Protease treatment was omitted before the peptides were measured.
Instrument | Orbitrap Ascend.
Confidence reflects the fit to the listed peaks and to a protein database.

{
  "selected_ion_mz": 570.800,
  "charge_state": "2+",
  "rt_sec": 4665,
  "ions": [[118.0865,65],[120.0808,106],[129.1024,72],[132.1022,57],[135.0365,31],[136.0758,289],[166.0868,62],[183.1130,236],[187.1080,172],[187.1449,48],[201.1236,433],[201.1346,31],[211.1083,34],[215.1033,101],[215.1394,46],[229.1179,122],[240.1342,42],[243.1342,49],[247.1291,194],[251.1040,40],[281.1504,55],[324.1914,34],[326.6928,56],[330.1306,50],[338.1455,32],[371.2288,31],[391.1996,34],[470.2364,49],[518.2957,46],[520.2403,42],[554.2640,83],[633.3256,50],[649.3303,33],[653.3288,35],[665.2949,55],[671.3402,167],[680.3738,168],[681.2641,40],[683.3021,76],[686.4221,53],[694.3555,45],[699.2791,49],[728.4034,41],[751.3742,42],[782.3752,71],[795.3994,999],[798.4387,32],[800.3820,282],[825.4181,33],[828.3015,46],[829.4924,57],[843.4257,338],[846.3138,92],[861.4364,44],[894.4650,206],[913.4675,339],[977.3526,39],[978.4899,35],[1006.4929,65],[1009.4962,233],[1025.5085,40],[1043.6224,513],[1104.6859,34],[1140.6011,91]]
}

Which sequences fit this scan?
TPRDPIDVDL
Estimated probability: 99%

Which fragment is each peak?
132.1022: y1
229.1179: y2-18
247.1291: y2
330.1306: int(DVD)
470.2364: b4
680.3738: b6
694.3555: int(PRDPID)
795.3994: b7
894.4650: b8
1009.4962: b9